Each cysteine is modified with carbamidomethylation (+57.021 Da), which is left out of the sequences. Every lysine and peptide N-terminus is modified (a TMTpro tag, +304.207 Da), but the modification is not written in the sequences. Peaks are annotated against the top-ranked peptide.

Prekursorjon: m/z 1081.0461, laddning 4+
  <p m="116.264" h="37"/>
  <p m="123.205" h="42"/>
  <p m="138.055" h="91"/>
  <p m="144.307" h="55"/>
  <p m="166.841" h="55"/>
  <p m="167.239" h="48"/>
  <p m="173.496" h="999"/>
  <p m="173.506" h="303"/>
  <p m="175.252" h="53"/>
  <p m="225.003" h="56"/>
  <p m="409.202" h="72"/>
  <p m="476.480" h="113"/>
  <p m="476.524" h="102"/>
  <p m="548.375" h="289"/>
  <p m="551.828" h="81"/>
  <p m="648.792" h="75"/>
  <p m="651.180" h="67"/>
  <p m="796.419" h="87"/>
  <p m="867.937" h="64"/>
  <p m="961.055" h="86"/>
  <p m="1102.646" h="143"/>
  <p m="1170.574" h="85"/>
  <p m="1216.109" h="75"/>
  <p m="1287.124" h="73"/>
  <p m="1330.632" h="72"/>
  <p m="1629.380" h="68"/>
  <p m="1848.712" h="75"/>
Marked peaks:
548.375: y2
1102.646: y7
551.828: y7²⁺
1287.124: b16²⁺
1330.632: b17²⁺
Ranked matches:
#1 SEM[+15.9949]ENQEQIEESKEQESSSGGSLAPTVQEPK, probability 0.60
Observed mass: 4320.155 Da

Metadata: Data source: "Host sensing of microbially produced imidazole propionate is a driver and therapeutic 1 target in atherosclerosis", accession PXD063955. This one is from Mus musculus. Peptides were generated by digestion with trypsin. Spectra from Orbitrap Fusion, fragmentation method HCD.